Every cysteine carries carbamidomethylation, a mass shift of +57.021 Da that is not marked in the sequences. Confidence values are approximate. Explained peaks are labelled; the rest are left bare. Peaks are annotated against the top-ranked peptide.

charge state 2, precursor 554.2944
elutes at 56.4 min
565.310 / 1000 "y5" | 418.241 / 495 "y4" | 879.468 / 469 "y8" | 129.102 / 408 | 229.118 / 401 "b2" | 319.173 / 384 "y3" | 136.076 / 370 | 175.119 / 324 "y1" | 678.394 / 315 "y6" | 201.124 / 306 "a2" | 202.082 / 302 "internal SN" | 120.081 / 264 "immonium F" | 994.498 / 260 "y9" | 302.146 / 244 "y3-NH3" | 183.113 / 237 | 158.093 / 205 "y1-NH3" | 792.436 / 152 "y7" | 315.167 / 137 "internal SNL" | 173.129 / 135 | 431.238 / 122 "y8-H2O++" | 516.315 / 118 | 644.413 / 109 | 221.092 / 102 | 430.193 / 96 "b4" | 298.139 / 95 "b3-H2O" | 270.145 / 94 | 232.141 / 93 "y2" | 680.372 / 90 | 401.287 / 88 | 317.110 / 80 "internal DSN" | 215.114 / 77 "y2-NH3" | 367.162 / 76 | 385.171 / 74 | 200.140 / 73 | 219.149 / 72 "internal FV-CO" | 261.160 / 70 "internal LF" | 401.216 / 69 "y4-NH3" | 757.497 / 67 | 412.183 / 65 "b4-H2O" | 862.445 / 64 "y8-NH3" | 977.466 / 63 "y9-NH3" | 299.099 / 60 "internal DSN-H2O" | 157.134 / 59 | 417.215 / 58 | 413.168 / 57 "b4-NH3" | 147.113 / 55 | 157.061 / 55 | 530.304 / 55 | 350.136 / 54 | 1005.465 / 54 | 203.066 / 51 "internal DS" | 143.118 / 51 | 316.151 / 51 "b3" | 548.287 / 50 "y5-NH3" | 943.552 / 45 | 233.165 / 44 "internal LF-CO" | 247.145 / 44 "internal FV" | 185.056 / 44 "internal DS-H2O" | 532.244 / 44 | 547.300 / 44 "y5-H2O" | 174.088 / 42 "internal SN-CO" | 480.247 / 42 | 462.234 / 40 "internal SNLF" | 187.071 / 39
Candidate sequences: {"LDSNLFVSGR": 0.99}
PTMs: none; Precursor error: +2.0 ppm; Backbone bonds with an ion: 9 of 9; Neutral mass: 1106.574 Da; Order taken from the database: none

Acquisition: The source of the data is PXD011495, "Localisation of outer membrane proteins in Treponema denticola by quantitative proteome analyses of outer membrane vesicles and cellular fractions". Organism: Treponema denticola ATCC 35405. SDS-PAGE for 6 min, in-gel trypsin digestion, Orbitrap (Q Exactive) LC-MS/MS, label-free quantification with MaxQuant. Sample conditions: strain: ATCC 35405. Proteolysis: trypsin. Peptides were fragmented with HCD and the spectra were recorded on Q Exactive.